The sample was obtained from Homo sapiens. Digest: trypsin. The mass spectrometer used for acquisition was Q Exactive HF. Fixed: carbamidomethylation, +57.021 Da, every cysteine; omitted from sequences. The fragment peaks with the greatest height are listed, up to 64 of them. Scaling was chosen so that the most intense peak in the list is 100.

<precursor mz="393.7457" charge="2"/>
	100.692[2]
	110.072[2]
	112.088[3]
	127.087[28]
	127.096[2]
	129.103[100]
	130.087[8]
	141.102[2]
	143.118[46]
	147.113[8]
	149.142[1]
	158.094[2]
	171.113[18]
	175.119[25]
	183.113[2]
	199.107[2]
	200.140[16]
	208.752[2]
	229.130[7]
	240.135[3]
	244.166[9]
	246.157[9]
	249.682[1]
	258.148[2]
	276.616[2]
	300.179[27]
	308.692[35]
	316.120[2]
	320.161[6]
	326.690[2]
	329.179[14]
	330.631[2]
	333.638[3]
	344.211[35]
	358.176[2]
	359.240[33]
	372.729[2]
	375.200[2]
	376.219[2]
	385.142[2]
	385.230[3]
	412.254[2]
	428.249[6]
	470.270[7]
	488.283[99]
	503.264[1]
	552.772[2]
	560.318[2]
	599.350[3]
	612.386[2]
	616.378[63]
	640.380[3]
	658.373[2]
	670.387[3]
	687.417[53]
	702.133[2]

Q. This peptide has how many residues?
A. 7 residues.

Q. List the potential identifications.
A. VAKEIAR (confident)

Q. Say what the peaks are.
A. 112.088 is imm R-17 | 143.118 is a2 | 158.094 is y1-17 | 171.113 is b2 | 175.119 is y1 | 200.140 is int(AK) | 229.130 is y2-17 | 246.157 is y2 | 300.179 is y5-17^2 | 308.692 is y5^2 | 344.211 is y6^2 | 359.240 is y3 | 385.230 is precursor-17^2 | 428.249 is b4 | 470.270 is y4-18 | 488.283 is y4 | 599.350 is y5-17 | 616.378 is y5 | 670.387 is y6-17 | 687.417 is y6